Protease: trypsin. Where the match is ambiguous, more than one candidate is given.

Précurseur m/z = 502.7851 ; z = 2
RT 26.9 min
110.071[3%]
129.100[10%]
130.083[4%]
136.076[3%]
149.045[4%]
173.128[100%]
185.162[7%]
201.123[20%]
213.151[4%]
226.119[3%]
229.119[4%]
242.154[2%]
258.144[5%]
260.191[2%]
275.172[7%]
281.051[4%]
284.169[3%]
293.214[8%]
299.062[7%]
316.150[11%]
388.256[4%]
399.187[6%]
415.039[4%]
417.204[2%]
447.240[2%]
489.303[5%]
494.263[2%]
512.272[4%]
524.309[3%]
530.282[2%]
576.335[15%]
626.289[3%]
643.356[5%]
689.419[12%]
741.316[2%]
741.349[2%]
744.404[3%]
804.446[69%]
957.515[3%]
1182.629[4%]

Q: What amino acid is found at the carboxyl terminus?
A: Residue: lysine (K).

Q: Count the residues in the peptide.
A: The peptide is 9 residues long.

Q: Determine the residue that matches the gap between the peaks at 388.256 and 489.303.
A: A gap of 101.047 fits threonine (T), residue mass 101.048.

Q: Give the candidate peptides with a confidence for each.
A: SIDLSTLQK, 99%

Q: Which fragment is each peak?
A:
173.13  a2
804.45  y7
201.12  b2
576.34  y5
689.42  y6
316.15  b3
275.17  y2
258.14  y2-NH3
489.30  y4
388.26  y3
229.12  internal ID